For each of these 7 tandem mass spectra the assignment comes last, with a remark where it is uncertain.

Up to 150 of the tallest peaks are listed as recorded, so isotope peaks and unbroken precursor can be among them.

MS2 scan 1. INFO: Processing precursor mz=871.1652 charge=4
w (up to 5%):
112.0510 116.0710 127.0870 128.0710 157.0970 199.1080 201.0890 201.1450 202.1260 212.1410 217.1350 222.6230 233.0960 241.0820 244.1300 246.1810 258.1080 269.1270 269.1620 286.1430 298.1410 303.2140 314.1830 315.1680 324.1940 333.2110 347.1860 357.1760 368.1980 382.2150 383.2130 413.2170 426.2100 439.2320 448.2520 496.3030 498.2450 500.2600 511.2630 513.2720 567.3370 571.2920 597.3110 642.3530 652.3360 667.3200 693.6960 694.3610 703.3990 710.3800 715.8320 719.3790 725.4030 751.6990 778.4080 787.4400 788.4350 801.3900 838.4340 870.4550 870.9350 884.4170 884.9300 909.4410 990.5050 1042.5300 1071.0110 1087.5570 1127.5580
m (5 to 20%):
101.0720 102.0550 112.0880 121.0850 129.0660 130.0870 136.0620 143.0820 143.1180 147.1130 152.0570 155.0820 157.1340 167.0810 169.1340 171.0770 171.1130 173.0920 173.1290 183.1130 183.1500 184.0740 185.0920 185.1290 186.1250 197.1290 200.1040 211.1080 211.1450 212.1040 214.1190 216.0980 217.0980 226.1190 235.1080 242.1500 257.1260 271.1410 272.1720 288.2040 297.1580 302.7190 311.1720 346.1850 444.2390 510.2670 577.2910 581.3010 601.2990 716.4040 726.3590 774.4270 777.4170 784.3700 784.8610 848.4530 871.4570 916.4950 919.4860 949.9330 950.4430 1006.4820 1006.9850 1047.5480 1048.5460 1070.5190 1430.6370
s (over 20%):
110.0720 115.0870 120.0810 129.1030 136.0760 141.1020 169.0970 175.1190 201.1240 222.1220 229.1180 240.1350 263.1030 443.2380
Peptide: TVSNHQAS(ph)PSVGGARSPSMLFDKGAAASLESSVR 75%; else TVSNHQASPS(ph)VGGARSPSMLFDKGAAASLESSVR 5%; else TVSNHQASPSVGGARS(ph)PSMLFDKGAAASLESSVR 5%
Localization is not certain.
From protein: Oxysterol binding protein 1 (NCU00579, V5IQK7); Species: Neurospora crassa; Observed mass: 3480.632 Da
Labelled peaks for the first candidate:
  101.0720 immonium Q
  102.0550 immonium E
  110.0720 immonium H
  112.0880 immonium R-NH3
  120.0810 immonium F
  121.0850 immonium F isotope
  173.1290 a2+
  175.1190 y1+
  183.1130 b2-H2O+
  200.1040 internal GAA
  201.1240 b2+
  202.1260 b2+ isotope
  214.1190 internal VGG
  226.1190 internal SVG-H2O
  244.1300 internal SVG
  271.1410 internal GAAA
  448.2520 y4+
  577.2910 y5+
  667.3200 b6+
  710.3800 y14-H2O++
  719.3790 y14++
  777.4170 y7+
  848.4530 y8+
  919.4860 y9+
  990.5050 y10+
  1047.5480 y11+
  1048.5460 y11+ isotope
  1127.5580 y33+++

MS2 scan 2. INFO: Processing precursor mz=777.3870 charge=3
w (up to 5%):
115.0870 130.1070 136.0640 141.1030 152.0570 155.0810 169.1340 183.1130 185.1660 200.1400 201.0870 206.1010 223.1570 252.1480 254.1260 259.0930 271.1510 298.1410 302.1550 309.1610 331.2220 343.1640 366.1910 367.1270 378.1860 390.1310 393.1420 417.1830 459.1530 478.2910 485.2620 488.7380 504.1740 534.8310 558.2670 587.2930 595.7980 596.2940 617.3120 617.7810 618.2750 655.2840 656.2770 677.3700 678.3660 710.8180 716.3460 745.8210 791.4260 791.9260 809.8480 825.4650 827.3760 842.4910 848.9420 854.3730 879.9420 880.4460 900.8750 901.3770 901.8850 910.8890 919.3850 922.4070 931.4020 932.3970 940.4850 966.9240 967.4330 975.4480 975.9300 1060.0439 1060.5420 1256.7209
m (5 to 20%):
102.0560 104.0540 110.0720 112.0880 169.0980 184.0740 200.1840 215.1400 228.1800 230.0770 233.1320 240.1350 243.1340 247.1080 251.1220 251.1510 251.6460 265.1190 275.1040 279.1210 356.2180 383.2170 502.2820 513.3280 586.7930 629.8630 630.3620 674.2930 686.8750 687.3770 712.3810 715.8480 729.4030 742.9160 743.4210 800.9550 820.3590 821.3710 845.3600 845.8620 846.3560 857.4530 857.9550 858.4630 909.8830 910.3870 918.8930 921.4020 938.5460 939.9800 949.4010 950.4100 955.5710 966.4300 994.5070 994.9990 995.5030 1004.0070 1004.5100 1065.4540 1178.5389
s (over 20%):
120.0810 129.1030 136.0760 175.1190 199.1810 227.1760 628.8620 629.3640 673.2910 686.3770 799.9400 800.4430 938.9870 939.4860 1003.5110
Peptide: LLEYDNIDGMILLSELS(ph)RR 85%; else LLEYDNIDGMILLS(ph)ELSRR 15%
Localization is not certain.
Elemental formula: C98H165N26O35PS; Calculated monoisotopic mass: 2329.1389 Da; From protein: Eukaryotic translation initiation factor 2 subunit alpha (NCU08277, Q7S8J0); Species: Neurospora crassa; Observed mass: 2329.139 Da
Labelled peaks for the first candidate:
  102.0560 immonium E
  104.0540 immonium M
  112.0880 immonium R-NH3
  136.0760 immonium Y
  175.1190 y1+
  199.1810 a2+
  200.1840 a2+ isotope
  215.1400 internal LE-CO
  227.1760 b2+
  228.1800 b2+ isotope
  230.0770 internal DN
  243.1340 internal LE
  302.1550 internal GMI
  331.2220 y2+
  343.1640 internal DNI
  356.2180 b3+
  393.1420 internal YDN
  417.1830 internal IDGM
  478.2910 y8-H3PO4++
  513.3280 y4-H3PO4+
  534.8310 y9-H3PO4++
  628.8620 y11-H3PO4++
  629.3640 y11-H3PO4++ isotope
  629.8630 y11-H3PO4++ 2nd isotope
  630.3620 y11-H3PO4++ 3rd isotope
  686.3770 y12-H3PO4++
  686.8750 y12-H3PO4++ isotope
  687.3770 y12-H3PO4++ 2nd isotope
  729.4030 y6-H3PO4+
  742.9160 y13-H3PO4++
  743.4210 y13-H3PO4++ isotope
  799.9400 y14-H3PO4++
  800.4430 y14-H3PO4++ isotope
  827.3760 y6+
  842.4910 y7-H3PO4+
  857.4530 y15-H3PO4++
  857.9550 y15-H3PO4++ isotope
  858.4630 y15-H3PO4++ 2nd isotope
  938.9870 y16-H3PO4++
  939.4860 y16-H3PO4++ isotope
  939.9800 y16-H3PO4++ 2nd isotope
  940.4850 y16-H3PO4++ 3rd isotope
  955.5710 y8-H3PO4+
  1003.5110 y17-H3PO4++
  1004.0070 y17-H3PO4++ isotope
  1004.5100 y17-H3PO4++ 2nd isotope
  1060.0439 y18-H3PO4++
  1060.5420 y18-H3PO4++ isotope
  1256.7209 y11-H3PO4+

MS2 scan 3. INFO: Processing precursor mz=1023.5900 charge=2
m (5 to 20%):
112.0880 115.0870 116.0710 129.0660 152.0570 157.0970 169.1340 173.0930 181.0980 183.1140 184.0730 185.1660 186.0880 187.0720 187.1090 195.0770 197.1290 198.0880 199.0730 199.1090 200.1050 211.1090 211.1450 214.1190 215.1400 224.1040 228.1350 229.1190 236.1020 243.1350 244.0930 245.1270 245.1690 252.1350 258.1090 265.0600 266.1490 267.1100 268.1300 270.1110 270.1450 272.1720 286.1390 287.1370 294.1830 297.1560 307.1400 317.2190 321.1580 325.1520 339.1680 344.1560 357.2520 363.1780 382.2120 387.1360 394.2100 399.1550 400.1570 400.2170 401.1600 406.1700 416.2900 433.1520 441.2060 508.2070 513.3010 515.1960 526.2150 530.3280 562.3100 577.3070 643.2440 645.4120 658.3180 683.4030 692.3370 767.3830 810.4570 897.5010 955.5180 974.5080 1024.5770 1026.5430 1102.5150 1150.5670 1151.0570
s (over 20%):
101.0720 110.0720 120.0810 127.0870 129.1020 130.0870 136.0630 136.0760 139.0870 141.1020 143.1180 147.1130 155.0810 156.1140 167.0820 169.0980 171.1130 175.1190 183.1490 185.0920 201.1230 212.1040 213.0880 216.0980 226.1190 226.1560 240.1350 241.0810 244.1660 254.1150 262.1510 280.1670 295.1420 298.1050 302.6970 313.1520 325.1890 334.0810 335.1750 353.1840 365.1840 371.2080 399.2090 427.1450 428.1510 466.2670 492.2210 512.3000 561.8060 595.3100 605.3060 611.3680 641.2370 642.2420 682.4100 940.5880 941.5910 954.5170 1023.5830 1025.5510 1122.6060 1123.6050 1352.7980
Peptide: no confident match
Observed mass: 2045.165 Da

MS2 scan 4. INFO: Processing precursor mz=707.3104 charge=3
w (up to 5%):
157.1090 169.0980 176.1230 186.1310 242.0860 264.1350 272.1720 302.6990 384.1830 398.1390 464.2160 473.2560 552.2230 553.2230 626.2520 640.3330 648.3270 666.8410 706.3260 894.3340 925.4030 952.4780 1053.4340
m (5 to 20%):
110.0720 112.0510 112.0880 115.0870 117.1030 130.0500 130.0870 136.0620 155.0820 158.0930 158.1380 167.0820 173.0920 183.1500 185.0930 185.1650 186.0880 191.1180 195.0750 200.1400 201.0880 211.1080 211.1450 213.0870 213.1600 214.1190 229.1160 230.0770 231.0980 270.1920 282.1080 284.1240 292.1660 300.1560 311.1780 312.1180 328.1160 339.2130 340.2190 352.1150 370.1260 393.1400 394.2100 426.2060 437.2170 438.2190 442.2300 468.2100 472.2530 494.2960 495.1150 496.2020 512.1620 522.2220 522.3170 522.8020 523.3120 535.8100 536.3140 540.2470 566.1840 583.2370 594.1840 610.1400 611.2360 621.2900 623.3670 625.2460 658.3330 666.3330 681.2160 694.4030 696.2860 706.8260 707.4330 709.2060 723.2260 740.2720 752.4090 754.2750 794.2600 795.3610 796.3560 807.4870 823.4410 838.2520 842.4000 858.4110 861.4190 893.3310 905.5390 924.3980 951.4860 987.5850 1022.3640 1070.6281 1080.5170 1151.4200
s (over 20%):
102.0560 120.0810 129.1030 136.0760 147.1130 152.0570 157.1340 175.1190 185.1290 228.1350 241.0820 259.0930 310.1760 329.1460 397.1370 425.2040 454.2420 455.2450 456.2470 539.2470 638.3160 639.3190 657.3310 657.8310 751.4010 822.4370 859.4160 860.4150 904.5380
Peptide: none found
Observed mass: 2118.909 Da

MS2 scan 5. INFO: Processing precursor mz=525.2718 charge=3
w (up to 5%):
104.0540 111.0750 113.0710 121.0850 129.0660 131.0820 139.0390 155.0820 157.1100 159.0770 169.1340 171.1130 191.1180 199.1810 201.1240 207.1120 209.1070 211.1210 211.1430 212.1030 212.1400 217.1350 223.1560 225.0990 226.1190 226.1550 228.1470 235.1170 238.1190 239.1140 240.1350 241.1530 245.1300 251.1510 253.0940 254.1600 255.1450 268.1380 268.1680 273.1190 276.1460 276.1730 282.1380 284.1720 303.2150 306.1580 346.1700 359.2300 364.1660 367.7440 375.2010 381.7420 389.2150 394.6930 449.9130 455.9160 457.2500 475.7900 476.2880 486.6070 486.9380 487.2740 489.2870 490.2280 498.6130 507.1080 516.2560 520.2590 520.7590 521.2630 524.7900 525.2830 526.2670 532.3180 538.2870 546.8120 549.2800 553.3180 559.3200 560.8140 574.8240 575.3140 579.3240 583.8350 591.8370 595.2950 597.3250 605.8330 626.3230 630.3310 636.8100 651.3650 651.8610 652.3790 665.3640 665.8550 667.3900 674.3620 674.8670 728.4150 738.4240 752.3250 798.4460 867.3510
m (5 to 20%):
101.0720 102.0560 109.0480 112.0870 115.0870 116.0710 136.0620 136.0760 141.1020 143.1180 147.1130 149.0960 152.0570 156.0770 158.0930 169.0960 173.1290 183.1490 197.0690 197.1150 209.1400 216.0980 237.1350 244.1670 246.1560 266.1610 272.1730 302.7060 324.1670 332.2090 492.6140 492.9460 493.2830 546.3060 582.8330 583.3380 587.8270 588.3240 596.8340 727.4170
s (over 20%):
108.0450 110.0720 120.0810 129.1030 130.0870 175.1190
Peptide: no confident match
Observed mass: 1572.794 Da

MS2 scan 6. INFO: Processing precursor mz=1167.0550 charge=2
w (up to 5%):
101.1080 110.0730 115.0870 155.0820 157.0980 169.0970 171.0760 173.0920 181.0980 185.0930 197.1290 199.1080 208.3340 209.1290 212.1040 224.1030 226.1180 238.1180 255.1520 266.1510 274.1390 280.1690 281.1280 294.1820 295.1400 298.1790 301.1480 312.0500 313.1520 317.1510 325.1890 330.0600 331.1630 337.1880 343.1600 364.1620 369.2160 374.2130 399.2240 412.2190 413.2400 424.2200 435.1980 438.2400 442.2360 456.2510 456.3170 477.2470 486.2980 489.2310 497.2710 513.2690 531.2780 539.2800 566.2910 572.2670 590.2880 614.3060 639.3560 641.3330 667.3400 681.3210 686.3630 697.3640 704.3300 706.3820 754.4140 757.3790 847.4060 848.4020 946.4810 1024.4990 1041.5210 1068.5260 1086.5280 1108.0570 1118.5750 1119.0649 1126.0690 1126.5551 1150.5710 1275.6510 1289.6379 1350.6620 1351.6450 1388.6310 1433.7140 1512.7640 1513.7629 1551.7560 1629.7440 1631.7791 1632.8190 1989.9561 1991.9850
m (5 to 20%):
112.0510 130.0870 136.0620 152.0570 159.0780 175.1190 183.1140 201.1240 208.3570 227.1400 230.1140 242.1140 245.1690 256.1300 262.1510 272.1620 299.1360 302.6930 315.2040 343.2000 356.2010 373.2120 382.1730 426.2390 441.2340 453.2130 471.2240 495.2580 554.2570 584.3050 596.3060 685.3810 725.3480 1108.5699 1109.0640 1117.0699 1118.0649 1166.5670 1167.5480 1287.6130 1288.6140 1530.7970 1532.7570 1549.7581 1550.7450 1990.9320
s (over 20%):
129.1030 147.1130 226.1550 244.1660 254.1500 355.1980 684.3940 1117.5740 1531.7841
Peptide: SPAPPGFSRSSLS(ph)PAYRSGGFK 35%; else SPAPPGFSRSS(ph)LSPAYRSGGFK 10%; else SPAPPGFSRS(ph)SLSPAYRSGGFK 5%
Localization is not certain.
Observed mass: 2332.095 Da
Labelled peaks for the first candidate:
  101.1080 immonium K
  129.1030 y1-H2O+
  130.0870 y1-NH3+
  147.1130 y1+
  157.0980 a2+
  185.0930 b2+
  238.1180 b3-H2O+
  256.1300 b3+
  294.1820 y2+
  477.2470 y5-H2O+
  495.2580 y5+
  1350.6620 b14-H3PO4+

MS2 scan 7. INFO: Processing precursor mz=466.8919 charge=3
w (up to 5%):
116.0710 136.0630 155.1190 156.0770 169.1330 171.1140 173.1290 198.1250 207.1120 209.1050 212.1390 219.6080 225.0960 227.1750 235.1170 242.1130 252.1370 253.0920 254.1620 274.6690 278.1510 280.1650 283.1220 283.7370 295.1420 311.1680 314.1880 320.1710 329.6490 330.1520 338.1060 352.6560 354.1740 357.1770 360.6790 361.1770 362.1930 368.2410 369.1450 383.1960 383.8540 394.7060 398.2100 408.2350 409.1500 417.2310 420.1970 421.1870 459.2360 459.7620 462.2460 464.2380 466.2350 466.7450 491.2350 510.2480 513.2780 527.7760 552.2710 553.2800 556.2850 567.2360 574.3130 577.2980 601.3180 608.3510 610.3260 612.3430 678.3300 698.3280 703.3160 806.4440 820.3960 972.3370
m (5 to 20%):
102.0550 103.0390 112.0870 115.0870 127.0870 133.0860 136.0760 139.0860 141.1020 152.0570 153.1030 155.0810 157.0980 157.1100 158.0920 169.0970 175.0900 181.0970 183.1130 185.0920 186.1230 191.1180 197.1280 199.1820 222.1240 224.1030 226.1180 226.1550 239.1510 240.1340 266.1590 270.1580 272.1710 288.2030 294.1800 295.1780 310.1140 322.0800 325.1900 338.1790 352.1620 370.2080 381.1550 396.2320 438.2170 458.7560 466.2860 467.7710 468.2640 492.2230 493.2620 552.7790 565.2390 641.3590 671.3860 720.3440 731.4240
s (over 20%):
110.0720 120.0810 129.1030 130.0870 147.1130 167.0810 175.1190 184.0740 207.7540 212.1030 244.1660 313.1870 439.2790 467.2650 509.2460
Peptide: unknown
Observed mass: 1397.654 Da

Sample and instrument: The sample derives from Neurospora crassa. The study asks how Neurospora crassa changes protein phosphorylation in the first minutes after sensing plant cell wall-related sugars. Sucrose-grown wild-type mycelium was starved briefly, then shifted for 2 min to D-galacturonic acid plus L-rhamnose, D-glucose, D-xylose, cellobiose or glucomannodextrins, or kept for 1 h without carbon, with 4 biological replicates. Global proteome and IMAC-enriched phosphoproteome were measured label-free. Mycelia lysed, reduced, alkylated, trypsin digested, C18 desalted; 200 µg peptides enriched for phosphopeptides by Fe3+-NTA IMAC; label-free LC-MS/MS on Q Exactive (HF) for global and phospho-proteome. Digestion of the proteins employed trypsin.